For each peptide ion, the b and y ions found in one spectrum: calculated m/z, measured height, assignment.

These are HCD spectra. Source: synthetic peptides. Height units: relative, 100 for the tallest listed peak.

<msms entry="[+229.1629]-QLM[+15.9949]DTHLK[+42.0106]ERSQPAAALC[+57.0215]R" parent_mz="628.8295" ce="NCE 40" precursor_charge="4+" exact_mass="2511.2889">
<peak_list>
  <peak mass="175.1190" ab="32" annotation="y1"/>
  <peak mass="358.2288" ab="38" annotation="b1"/>
  <peak mass="379.7025" ab="5" annotation="y7++"/>
  <peak mass="448.2337" ab="6" annotation="y3"/>
  <peak mass="471.3128" ab="35" annotation="b2"/>
  <peak mass="486.2445" ab="4" annotation="b6++"/>
  <peak mass="519.2708" ab="14" annotation="y4"/>
  <peak mass="560.2984" ab="16" annotation="y14+++"/>
  <peak mass="565.2984" ab="7" annotation="y10++"/>
  <peak mass="590.3079" ab="25" annotation="y5"/>
  <peak mass="593.9810" ab="8" annotation="y15+++"/>
  <peak mass="618.3483" ab="9" annotation="b3"/>
  <peak mass="629.8197" ab="18" annotation="y11++"/>
  <peak mass="661.3450" ab="18" annotation="y6"/>
  <peak mass="714.8724" ab="63" annotation="y12++"/>
  <peak mass="733.3752" ab="20" annotation="b4"/>
  <peak mass="758.3978" ab="42" annotation="y7"/>
  <peak mass="770.4112" ab="24" annotation="b10++"/>
  <peak mass="771.4145" ab="100" annotation="y13++"/>
  <peak mass="834.4229" ab="9" annotation="b5"/>
  <peak mass="839.9439" ab="16" annotation="y14++"/>
  <peak mass="973.4884" ab="10" annotation="y9"/>
</peak_list>
</msms>

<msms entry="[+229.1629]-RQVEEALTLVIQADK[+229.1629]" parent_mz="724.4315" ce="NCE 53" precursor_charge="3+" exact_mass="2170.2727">
<peak_list>
  <peak mass="193.6393" ab="2" annotation="b1++"/>
  <peak mass="257.6686" ab="9" annotation="b2++"/>
  <peak mass="307.2028" ab="4" annotation="b3++"/>
  <peak mass="371.7241" ab="36" annotation="b4++"/>
  <peak mass="376.2757" ab="80" annotation="y1"/>
  <peak mass="386.2713" ab="20" annotation="b1"/>
  <peak mass="436.2454" ab="100" annotation="b5++"/>
  <peak mass="471.7639" ab="52" annotation="b6++"/>
  <peak mass="491.3027" ab="23" annotation="y2"/>
  <peak mass="528.3060" ab="13" annotation="b7++"/>
  <peak mass="562.3398" ab="22" annotation="y3"/>
  <peak mass="578.8298" ab="3" annotation="b8++"/>
  <peak mass="613.3983" ab="4" annotation="b3"/>
  <peak mass="690.3984" ab="6" annotation="y4"/>
  <peak mass="742.4409" ab="19" annotation="b4"/>
  <peak mass="803.4824" ab="4" annotation="y5"/>
  <peak mass="871.4835" ab="34" annotation="b5"/>
  <peak mass="898.5094" ab="2" annotation="b14++"/>
  <peak mass="942.5206" ab="19" annotation="b6"/>
  <peak mass="1055.6046" ab="4" annotation="b7"/>
  <peak mass="1156.6523" ab="3" annotation="b8"/>
</peak_list>
</msms>

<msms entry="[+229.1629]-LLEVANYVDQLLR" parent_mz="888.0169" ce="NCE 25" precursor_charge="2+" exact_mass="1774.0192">
<peak_list>
  <peak mass="175.1190" ab="26" annotation="y1"/>
  <peak mass="288.2030" ab="7" annotation="y2"/>
  <peak mass="343.2543" ab="59" annotation="b1"/>
  <peak mass="456.3383" ab="35" annotation="b2"/>
  <peak mass="529.3456" ab="100" annotation="y4"/>
  <peak mass="585.3809" ab="56" annotation="b3"/>
  <peak mass="644.3726" ab="10" annotation="y5"/>
  <peak mass="684.4493" ab="27" annotation="b4"/>
  <peak mass="755.4865" ab="16" annotation="b5"/>
  <peak mass="869.5294" ab="12" annotation="b6"/>
  <peak mass="1020.5472" ab="11" annotation="y8"/>
  <peak mass="1032.5928" ab="8" annotation="b7"/>
  <peak mass="1091.5844" ab="22" annotation="y9"/>
  <peak mass="1131.6611" ab="8" annotation="b8"/>
  <peak mass="1190.6528" ab="17" annotation="y10"/>
  <peak mass="1246.6881" ab="41" annotation="b9"/>
  <peak mass="1319.6954" ab="15" annotation="y11"/>
  <peak mass="1432.7794" ab="10" annotation="y12"/>
</peak_list>
</msms>

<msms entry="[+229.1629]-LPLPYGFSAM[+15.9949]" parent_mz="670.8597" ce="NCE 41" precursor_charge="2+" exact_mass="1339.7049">
<peak_list>
  <peak mass="166.0532" ab="62" annotation="y1"/>
  <peak mass="237.0903" ab="20" annotation="y2"/>
  <peak mass="324.1224" ab="4" annotation="y3"/>
  <peak mass="343.2543" ab="57" annotation="b1"/>
  <peak mass="440.3070" ab="22" annotation="b2"/>
  <peak mass="553.3911" ab="100" annotation="b3"/>
  <peak mass="650.4438" ab="2" annotation="b4"/>
  <peak mass="813.5072" ab="10" annotation="b5"/>
  <peak mass="870.5287" ab="18" annotation="b6"/>
  <peak mass="1017.5970" ab="2" annotation="b7"/>
</peak_list>
</msms>

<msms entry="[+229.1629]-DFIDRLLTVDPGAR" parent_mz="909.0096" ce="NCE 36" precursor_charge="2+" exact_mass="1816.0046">
<peak_list>
  <peak mass="175.1190" ab="7" annotation="y1"/>
  <peak mass="345.1971" ab="2" annotation="b1"/>
  <peak mass="400.2303" ab="100" annotation="y4"/>
  <peak mass="492.2656" ab="1" annotation="b2"/>
  <peak mass="549.3250" ab="1" annotation="y10++"/>
  <peak mass="605.3496" ab="2" annotation="b3"/>
  <peak mass="709.3981" ab="6" annotation="b10++"/>
  <peak mass="720.3766" ab="5" annotation="b4"/>
  <peak mass="736.9146" ab="2" annotation="y13++"/>
  <peak mass="876.4777" ab="2" annotation="b5"/>
  <peak mass="941.5414" ab="1" annotation="y9"/>
  <peak mass="1302.7620" ab="1" annotation="b9"/>
  <peak mass="1417.7888" ab="29" annotation="b10"/>
</peak_list>
</msms>

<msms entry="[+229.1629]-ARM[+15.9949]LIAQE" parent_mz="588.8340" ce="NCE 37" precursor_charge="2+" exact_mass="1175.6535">
<peak_list>
  <peak mass="148.0604" ab="67" annotation="y1"/>
  <peak mass="276.1190" ab="100" annotation="y2"/>
  <peak mass="301.2073" ab="29" annotation="b1"/>
  <peak mass="347.1561" ab="46" annotation="y3"/>
  <peak mass="359.2176" ab="38" annotation="b4++"/>
  <peak mass="415.7596" ab="58" annotation="b5++"/>
  <peak mass="451.2782" ab="67" annotation="b6++"/>
  <peak mass="457.3084" ab="29" annotation="b2"/>
  <peak mass="515.3074" ab="88" annotation="b7++"/>
  <peak mass="717.4279" ab="17" annotation="b4"/>
  <peak mass="830.5120" ab="17" annotation="b5"/>
  <peak mass="901.5491" ab="29" annotation="b6"/>
</peak_list>
</msms>

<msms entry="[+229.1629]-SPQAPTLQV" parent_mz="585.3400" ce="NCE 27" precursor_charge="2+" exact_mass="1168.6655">
<peak_list>
  <peak mass="118.0863" ab="3" annotation="y1"/>
  <peak mass="246.1448" ab="27" annotation="y2"/>
  <peak mass="317.2022" ab="6" annotation="b1"/>
  <peak mass="359.2289" ab="6" annotation="y3"/>
  <peak mass="542.3136" ab="26" annotation="b3"/>
  <peak mass="557.3293" ab="16" annotation="y5"/>
  <peak mass="613.3507" ab="100" annotation="b4"/>
  <peak mass="811.4511" ab="46" annotation="b6"/>
  <peak mass="924.5352" ab="51" annotation="b7"/>
</peak_list>
</msms>

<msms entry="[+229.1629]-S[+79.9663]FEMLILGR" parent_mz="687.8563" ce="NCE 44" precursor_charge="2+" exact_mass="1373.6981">
<peak_list>
  <peak mass="175.1190" ab="100" annotation="y1"/>
  <peak mass="232.1404" ab="28" annotation="y2"/>
  <peak mass="345.2245" ab="27" annotation="y3"/>
  <peak mass="397.1686" ab="15" annotation="b1"/>
  <peak mass="458.3085" ab="24" annotation="y4"/>
  <peak mass="571.3926" ab="17" annotation="y5"/>
  <peak mass="673.2796" ab="22" annotation="b3"/>
  <peak mass="702.4331" ab="34" annotation="y6"/>
  <peak mass="804.3201" ab="26" annotation="b4"/>
  <peak mass="831.4757" ab="14" annotation="y7"/>
  <peak mass="917.4041" ab="14" annotation="b5"/>
  <peak mass="978.5441" ab="18" annotation="y8"/>
</peak_list>
</msms>

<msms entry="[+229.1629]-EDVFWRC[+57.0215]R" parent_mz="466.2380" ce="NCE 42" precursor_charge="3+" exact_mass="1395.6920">
<peak_list>
  <peak mass="175.1190" ab="14" annotation="y1"/>
  <peak mass="335.1496" ab="13" annotation="y2"/>
  <peak mass="339.1686" ab="4" annotation="y4++"/>
  <peak mass="359.2128" ab="13" annotation="b1"/>
  <peak mass="412.7029" ab="5" annotation="y5++"/>
  <peak mass="462.2371" ab="20" annotation="y6++"/>
  <peak mass="474.2397" ab="100" annotation="b2"/>
  <peak mass="491.2507" ab="1" annotation="y3"/>
  <peak mass="519.7505" ab="4" annotation="y7++"/>
  <peak mass="573.3082" ab="16" annotation="b3"/>
  <peak mass="677.3300" ab="1" annotation="y4"/>
  <peak mass="720.3766" ab="4" annotation="b4"/>
  <peak mass="906.4559" ab="2" annotation="b5"/>
</peak_list>
</msms>

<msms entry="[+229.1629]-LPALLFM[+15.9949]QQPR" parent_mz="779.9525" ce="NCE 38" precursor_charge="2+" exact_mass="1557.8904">
<peak_list>
  <peak mass="175.1190" ab="4" annotation="y1"/>
  <peak mass="272.1717" ab="11" annotation="y2"/>
  <peak mass="343.2543" ab="100" annotation="b1"/>
  <peak mass="400.2303" ab="2" annotation="y3"/>
  <peak mass="440.3070" ab="3" annotation="b2"/>
  <peak mass="511.3441" ab="8" annotation="b3"/>
  <peak mass="528.2889" ab="5" annotation="y4"/>
  <peak mass="608.8290" ab="1" annotation="y10++"/>
  <peak mass="624.4282" ab="15" annotation="b4"/>
  <peak mass="675.3243" ab="1" annotation="y5"/>
  <peak mass="737.5123" ab="16" annotation="b5"/>
  <peak mass="822.3927" ab="2" annotation="y6"/>
  <peak mass="884.5807" ab="7" annotation="b6"/>
  <peak mass="935.4767" ab="2" annotation="y7"/>
  <peak mass="1048.5608" ab="1" annotation="y8"/>
  <peak mass="1216.6506" ab="13" annotation="y10"/>
</peak_list>
</msms>

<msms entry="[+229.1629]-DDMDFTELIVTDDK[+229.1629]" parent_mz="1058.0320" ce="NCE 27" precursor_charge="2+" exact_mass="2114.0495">
<peak_list>
  <peak mass="345.1971" ab="16" annotation="b1"/>
  <peak mass="376.2757" ab="100" annotation="y1"/>
  <peak mass="460.2241" ab="45" annotation="b2"/>
  <peak mass="491.3027" ab="53" annotation="y2"/>
  <peak mass="591.2646" ab="8" annotation="b3"/>
  <peak mass="606.3297" ab="13" annotation="y3"/>
  <peak mass="706.2915" ab="55" annotation="b4"/>
  <peak mass="806.4457" ab="39" annotation="y5"/>
  <peak mass="853.3599" ab="13" annotation="b5"/>
  <peak mass="919.5298" ab="24" annotation="y6"/>
  <peak mass="954.4076" ab="11" annotation="b6"/>
  <peak mass="1032.6139" ab="16" annotation="y7"/>
  <peak mass="1083.4502" ab="24" annotation="b7"/>
  <peak mass="1161.6565" ab="8" annotation="y8"/>
  <peak mass="1196.5343" ab="26" annotation="b8"/>
  <peak mass="1262.7041" ab="5" annotation="y9"/>
  <peak mass="1309.6183" ab="18" annotation="b9"/>
  <peak mass="1409.7726" ab="24" annotation="y10"/>
  <peak mass="1509.7344" ab="5" annotation="b11"/>
  <peak mass="1624.7614" ab="13" annotation="b12"/>
  <peak mass="1655.8400" ab="8" annotation="y12"/>
  <peak mass="1739.7883" ab="8" annotation="b13"/>
</peak_list>
</msms>